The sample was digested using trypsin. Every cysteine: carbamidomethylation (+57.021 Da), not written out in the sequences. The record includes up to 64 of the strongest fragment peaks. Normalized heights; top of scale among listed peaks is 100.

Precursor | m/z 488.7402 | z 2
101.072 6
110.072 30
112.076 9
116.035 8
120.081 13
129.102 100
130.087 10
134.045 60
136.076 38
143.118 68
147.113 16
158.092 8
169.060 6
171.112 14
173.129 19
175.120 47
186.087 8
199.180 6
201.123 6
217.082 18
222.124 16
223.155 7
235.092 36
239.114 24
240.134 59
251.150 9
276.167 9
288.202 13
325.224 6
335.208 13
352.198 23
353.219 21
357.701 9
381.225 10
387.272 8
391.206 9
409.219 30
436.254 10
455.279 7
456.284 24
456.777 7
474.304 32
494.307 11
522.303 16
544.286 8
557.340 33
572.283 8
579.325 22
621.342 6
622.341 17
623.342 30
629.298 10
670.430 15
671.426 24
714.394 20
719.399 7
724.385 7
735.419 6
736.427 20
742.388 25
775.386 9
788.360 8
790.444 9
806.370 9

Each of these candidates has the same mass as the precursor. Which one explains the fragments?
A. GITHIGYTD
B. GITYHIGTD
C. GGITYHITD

A, that is, GITHIGYTD.

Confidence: almost certain, 99%
Annotated peaks:
- immonium H, 110.072
- y1-18, 116.035
- y1, 134.045
- immonium Y, 136.076
- a2, 143.118
- b2, 171.112
- y2-18, 217.082
- y2, 235.092
- internal ITH, 352.198
- a4, 381.225
- b4-18, 391.206
- b4, 409.219
- a5, 494.307
- b5, 522.303
- b6, 579.325
- a7, 714.394
- b7, 742.388
- y7-18, 788.360
- y7, 806.370